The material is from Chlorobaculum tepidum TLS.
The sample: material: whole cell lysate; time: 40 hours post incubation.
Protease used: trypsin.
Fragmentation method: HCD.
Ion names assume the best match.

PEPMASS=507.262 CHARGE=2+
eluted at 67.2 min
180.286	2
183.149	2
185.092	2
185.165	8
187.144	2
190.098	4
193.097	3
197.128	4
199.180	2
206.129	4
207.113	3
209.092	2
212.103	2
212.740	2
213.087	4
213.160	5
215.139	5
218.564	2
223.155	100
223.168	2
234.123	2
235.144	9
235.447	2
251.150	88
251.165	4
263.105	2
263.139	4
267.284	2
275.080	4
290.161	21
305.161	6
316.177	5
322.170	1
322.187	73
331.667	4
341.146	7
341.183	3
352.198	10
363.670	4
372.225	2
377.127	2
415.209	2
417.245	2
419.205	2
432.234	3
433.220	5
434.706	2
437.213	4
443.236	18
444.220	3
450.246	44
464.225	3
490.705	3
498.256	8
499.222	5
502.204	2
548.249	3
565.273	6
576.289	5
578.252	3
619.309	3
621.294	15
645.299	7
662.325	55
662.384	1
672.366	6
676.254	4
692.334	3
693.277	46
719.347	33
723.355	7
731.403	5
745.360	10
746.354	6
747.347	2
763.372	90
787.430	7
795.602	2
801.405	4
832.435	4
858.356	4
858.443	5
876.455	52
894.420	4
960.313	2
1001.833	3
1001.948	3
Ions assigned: y2+ at 322.187; y3+ at 450.246; y4+ at 565.273; y5+ at 662.325; y5++ at 331.667; y6+ at 763.372; y7+ at 876.455; b2+ at 251.150; b3+ at 352.198; b6+ at 692.334; y2-NH3+ at 305.161; y3-H2O+ at 432.234; y3-NH3+ at 433.220; y4-NH3+ at 548.249; y5-NH3+ at 645.299; y6-H2O+ at 745.360; y6-NH3+ at 746.354; y7-H2O+ at 858.443; a2+ at 223.155; parent-H2O++ at 498.256; internal PD-CO at 185.092; internal LT-CO at 187.144; internal LT-H2O at 197.128; internal PD at 213.087; internal LT at 215.139; internal PDQ at 341.146
Best match: HLTPDQFR - near certain
Elemental formula: C45H68N14O13
Intensity explained: 65%
Cleavages seen: 6 of 7
From protein: DNA topoisomerase 1 (topA, Q8KGB3)
Protein positions: 372-379
Measured neutral mass: 1012.509 Da
Stretches of unproven order: F7-R8